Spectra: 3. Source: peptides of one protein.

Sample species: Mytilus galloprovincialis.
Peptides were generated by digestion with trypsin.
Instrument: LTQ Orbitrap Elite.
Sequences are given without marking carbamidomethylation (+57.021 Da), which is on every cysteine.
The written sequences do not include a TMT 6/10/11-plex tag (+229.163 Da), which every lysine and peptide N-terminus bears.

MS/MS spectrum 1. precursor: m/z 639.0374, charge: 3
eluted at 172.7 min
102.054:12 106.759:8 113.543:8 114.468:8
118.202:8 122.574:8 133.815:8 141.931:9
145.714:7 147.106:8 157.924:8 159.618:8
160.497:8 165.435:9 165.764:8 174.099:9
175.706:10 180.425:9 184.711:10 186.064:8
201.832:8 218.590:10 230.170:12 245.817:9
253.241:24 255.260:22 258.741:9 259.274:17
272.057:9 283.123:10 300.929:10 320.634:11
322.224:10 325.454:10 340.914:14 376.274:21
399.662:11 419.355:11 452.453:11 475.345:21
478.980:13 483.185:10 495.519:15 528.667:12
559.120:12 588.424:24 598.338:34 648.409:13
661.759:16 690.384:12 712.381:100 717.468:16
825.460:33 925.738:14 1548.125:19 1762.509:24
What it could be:
- APAENIMELELVK, probability 0.99
Peak assignments: 102.054 [immonium E], 230.170 [tag ion], 376.274 [y1], 475.345 [y2], 588.424 [y3], 598.338 [b4], 712.381 [b5], 717.468 [y4], 825.460 [b6]

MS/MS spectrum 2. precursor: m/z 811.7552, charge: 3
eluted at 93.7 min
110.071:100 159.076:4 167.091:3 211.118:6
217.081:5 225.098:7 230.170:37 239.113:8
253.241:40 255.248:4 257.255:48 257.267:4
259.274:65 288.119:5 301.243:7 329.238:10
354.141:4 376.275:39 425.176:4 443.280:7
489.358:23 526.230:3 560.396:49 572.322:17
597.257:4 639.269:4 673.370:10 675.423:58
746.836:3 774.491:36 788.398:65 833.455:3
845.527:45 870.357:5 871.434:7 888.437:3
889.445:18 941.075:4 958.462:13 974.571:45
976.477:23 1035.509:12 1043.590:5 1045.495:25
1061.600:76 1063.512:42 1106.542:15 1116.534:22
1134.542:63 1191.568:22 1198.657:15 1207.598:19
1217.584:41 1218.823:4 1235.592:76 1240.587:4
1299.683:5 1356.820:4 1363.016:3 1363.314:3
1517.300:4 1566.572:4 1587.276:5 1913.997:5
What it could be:
- VNETDTSSATHSEAVDALK, probability 0.99
Peak assignments: 110.071 [immonium H], 159.076 [internal SA], 211.118 [internal TH-28], 217.081 [internal TD], 225.098 [internal HS], 230.170 [tag ion], 239.113 [internal TH], 288.119 [internal SEA], 301.243 [a1], 329.238 [b1], 354.141 [internal HSE], 376.275 [y1], 425.176 [internal HSEA], 443.280 [b2], 489.358 [y2], 560.396 [y3], 572.322 [b3], 673.370 [b4], 675.423 [y4], 774.491 [y5], 788.398 [b5], 845.527 [y6], 871.434 [b6-18], 889.445 [b6], 958.462 [b7-18], 974.571 [y7], 976.477 [b7], 1035.509 [a8], 1043.590 [y8-18], 1045.495 [b8-18], 1061.600 [y8], 1063.512 [b8], 1106.542 [a9], 1116.534 [b9-18], 1134.542 [b9], 1198.657 [y9], 1207.598 [a10], 1217.584 [b10-18], 1235.592 [b10]

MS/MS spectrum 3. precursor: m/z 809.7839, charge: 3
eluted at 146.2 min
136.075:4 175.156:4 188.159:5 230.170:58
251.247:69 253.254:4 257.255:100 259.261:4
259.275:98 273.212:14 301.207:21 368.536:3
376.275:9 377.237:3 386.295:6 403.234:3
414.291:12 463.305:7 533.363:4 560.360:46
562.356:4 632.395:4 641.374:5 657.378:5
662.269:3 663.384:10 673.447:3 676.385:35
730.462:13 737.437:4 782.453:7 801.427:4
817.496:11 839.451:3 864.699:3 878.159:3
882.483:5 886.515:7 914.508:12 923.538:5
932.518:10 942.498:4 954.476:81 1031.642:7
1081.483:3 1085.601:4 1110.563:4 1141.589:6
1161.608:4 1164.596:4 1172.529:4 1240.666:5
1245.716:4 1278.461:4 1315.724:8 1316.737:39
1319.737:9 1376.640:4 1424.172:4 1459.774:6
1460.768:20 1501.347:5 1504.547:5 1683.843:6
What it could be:
- ALFDYDPSKDSGLPSK, probability 0.99
Peak assignments: 136.075 [immonium Y], 230.170 [tag ion], 273.212 [a1], 301.207 [b1], 376.275 [y1], 386.295 [a2], 414.291 [b2], 463.305 [y2], 533.363 [a3], 560.360 [y3], 657.378 [internal DPSK], 673.447 [y4], 676.385 [b4], 730.462 [y5], 737.437 [y10^2+], 801.427 [internal PSKDSG], 817.496 [y6], 839.451 [b5], 914.508 [y7-18], 932.518 [y7], 954.476 [b6]

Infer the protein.
Disks large protein 1 (MGAL_10B041582, A0A8B6ENN7).

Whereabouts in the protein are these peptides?
VNETDTSSATHSEAVDALK (142-160), APAENIMELELVK (175-187), ALFDYDPSKDSGLPSK (452-467).

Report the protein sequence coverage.
6% (48 of 791 residues).